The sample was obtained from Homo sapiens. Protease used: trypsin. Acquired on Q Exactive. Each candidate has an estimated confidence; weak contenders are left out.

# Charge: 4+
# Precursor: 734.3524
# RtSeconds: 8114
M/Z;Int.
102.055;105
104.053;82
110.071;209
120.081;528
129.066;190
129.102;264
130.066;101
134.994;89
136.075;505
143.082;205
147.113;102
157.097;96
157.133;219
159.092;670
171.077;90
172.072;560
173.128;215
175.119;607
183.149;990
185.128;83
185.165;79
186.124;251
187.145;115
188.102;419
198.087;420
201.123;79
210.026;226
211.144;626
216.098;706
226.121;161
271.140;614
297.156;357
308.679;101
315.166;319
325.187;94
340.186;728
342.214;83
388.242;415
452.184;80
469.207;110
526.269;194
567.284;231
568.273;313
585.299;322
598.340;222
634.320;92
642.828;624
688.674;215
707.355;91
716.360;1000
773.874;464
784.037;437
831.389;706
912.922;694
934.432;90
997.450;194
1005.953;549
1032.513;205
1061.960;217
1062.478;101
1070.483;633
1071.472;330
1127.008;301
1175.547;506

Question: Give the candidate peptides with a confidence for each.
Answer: NTVGNVPLEWYDDFPHVGYDLDGRR (99%)

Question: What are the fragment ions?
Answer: 716.360 = y12++, 183.149 = int. PL-CO, 340.186 = int. PLE, 216.098 = b2, 831.389 = y14++, 912.922 = y15++, 159.092 = imm(W), 1070.483 = y17++, 211.144 = int. PL, 642.828 = y11++, 271.140 = int. VGN, 175.119 = y1, 172.072 = int. GN, 1005.953 = y16++, 120.081 = imm(F), 1175.547 = y19++, 136.075 = imm(Y), 773.874 = y13++, 784.037 = y19+++, 198.087 = b2-H2O, 188.102 = a2, 388.242 = y3, 297.156 = b3-H2O, 585.299 = b6, 315.166 = b3, 568.273 = b6-NH3, 129.102 = int. VG-CO, 567.284 = b6-H2O, 598.340 = y5-H2O, 1061.960 = y17-NH3++, 173.128 = int. TV-CO, 110.071 = imm(H), 1032.513 = y9-H2O, 997.450 = y16-NH3++, 526.269 = int. PLEW, 469.207 = b5-NH3, 102.055 = imm(E), 308.679 = y5++, 157.097 = int. VG, 634.320 = y11-NH3++, 707.355 = y12-H2O++, 934.432 = y8-NH3, 201.123 = int. TV

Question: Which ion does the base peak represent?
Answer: Ion: y12++. m/z: 716.360. Corresponds to the last 12 residues (FPHVGYDLDGRR), charge 2+.

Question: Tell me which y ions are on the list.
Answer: y1, y3, y5, y11, y12, y13, y14, y15, y16, y17 and y19.

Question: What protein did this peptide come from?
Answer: Ribosome biogenesis protein BOP1 (BOP1, Q14137), residues 134 to 158.